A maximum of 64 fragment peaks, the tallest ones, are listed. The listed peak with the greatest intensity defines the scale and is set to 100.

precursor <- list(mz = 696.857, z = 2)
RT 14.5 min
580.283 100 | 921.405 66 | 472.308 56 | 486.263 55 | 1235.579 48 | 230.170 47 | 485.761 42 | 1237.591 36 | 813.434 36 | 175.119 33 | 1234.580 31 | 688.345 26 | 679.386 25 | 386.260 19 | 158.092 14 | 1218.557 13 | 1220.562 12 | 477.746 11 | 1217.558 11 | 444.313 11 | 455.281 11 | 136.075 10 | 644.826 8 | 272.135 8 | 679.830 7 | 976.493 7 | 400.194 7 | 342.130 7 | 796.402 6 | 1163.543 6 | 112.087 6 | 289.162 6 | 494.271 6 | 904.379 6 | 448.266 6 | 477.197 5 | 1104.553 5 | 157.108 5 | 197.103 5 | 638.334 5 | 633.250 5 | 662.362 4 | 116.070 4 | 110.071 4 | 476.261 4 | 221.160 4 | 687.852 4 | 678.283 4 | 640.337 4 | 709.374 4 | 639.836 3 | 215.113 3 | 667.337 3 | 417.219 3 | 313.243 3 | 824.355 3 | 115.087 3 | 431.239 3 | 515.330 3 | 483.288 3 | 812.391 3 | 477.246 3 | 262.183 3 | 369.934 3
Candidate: NK[+229.1629]PEDYQGGR
Est. probability: 0.99
Formula: C56[13C]4H94N17[15N]O20; Calculated mass: 1391.6996 Da; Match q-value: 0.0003; Source protein: Protein disulfide-isomerase A6 (Pdia6, Q922R8); Stretches of unproven order: E4-D5
Assigned peaks: [(112.09, "R-NH3 immonium"), (136.08, "Y immonium"), (157.11, "y1-H2O"), (158.09, "y1-NH3"), (175.12, "y1"), (215.11, "y2-NH3"), (230.17, "cleaved tag"), (272.14, "y3-NH3"), (289.16, "y3"), (342.13, "internal-PED"), (400.19, "y4-NH3"), (417.22, "y4"), (444.31, "a2"), (455.28, "b2-NH3"), (472.31, "b2"), (580.28, "y5"), (633.25, "internal-PEDYQ"), (639.84, "y9(2+)"), (640.34, "y9(2+) M+1"), (678.28, "y6-NH3"), (687.85, "p-H2O(2+)"), (688.35, "p-NH3(2+)"), (796.40, "b5-NH3"), (813.43, "b5"), (824.36, "y7"), (904.38, "y8-NH3"), (921.41, "y8"), (976.49, "b6"), (1104.55, "b7")]

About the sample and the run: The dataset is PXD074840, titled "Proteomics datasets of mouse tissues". Sample species: Mus musculus. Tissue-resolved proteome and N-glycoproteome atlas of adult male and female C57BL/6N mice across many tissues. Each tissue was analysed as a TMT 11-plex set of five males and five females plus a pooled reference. Experimental condition: strain: C57BL/6N; sex: male and female mixed in TMT set. The digestion used trypsin. Peptides were fragmented with HCD and the spectra were recorded on Orbitrap Exploris 240.